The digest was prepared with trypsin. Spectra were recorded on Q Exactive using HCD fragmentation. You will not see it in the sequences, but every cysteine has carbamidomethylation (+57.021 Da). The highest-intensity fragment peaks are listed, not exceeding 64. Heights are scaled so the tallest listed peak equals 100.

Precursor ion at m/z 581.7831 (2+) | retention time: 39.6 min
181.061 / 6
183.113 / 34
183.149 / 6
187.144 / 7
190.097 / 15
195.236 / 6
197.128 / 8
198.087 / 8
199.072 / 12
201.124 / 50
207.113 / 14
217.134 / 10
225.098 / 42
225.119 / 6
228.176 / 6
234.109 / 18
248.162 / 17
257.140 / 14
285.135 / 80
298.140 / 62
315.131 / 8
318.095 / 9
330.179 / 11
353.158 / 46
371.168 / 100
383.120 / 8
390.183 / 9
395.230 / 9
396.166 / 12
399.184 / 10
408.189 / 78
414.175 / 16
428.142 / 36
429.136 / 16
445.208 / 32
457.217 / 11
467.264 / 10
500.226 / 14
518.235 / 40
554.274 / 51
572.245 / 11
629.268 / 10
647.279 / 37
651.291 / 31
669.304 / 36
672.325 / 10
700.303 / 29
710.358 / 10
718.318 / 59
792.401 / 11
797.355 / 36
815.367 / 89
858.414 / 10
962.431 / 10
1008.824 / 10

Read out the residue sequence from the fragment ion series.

Precursor m/z 581.7831, charge 2+, neutral mass 1161.552 Da.

The y series goes from the C-terminus, and its starting value is water plus a proton (19.018):
y2 234.109: +215.091 = a gap that could be N + T, or Q + S
y3 371.168: +137.059 = H
y4 518.235: +147.067 = F
y5 647.279: +129.044 = E
y6 718.318: +71.039 = A
y7 815.367: +97.049 = P
y8 962.431: +147.064 = F
How far from the last y ion to MH+? 200.13 = a gap that could be L/I + S, or T + V

From a start of one proton (1.007), the b ions read from the N-terminal end:
b2 201.124: +200.117 = a gap that could be L/I + S, or T + V
b(n) 792.401: +591.277 = a gap that this step does not resolve
Subtract the last b ion from the whole peptide (MH+, less water): 352.15 = a gap that this step does not resolve

Together the steps give {200.117}FPAEFH{215.091}, with each open stretch written as its mass.

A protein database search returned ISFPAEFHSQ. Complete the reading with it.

- IS: calculated 200.116, observed 200.117
- SQ: calculated 215.091, observed 215.091
Peptide mass: 1161.545 Da (calculated).

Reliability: 99%
Peak labels: 183.11 -> b2-H2O; 201.12 -> b2; 225.10 -> internal-HS; 234.11 -> y2; 257.14 -> internal-FH-CO; 285.14 -> internal-FH; 298.14 -> internal-PAE; 330.18 -> b3-H2O; 353.16 -> y3-H2O; 371.17 -> y3; 396.17 -> internal-EFH-H2O; 399.18 -> y7-H2O++; 408.19 -> y7++; 414.18 -> internal-EFH; 445.21 -> internal-FPAE; 500.23 -> y4-H2O; 518.24 -> y4; 629.27 -> y5-H2O; 647.28 -> y5; 669.30 -> internal-PAEFHS; 700.30 -> y6-H2O; 718.32 -> y6; 792.40 -> b7; 797.36 -> y7-H2O; 815.37 -> y7; 962.43 -> y8